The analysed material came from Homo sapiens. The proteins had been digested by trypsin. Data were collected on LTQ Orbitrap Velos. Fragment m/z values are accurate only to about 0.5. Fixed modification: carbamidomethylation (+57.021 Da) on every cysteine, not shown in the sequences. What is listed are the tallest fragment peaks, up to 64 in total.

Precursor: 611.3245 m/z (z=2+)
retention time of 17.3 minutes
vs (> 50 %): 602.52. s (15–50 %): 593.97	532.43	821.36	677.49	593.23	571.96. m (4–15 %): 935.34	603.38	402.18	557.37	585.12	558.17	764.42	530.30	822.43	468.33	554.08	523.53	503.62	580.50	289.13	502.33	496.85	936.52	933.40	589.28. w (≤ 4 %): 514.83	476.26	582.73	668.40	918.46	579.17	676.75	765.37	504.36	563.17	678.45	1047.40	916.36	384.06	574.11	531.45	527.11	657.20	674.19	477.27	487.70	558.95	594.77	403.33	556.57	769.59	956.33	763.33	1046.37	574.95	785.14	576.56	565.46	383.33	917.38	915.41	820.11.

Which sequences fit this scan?
GTGANGSFKLNR
ID confidence: very high
Close rivals: none found

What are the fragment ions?
602.52 precursor-H2O^2+ | 532.43 y10^2+ | 821.36 y7 | 677.49 y5 | 935.34 y8 | 402.18 y3 | 764.42 y6 | 530.30 y4 | 822.43 y7 13C | 289.13 y2 | 936.52 y8 13C | 933.40 b10 | 582.73 y11^2+ | 918.46 y8-NH3 | 765.37 y6 13C | 678.45 y5 13C | 1047.40 b11 | 916.36 b10-NH3 | 531.45 y4 13C | 527.11 b7-H2O | 674.19 b8-H2O | 403.33 y3 13C | 915.41 b10-H2O

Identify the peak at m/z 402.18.
The peak at m/z 402.18 is assigned to y3, which represents the last 3 residues (LNR), charge 1+.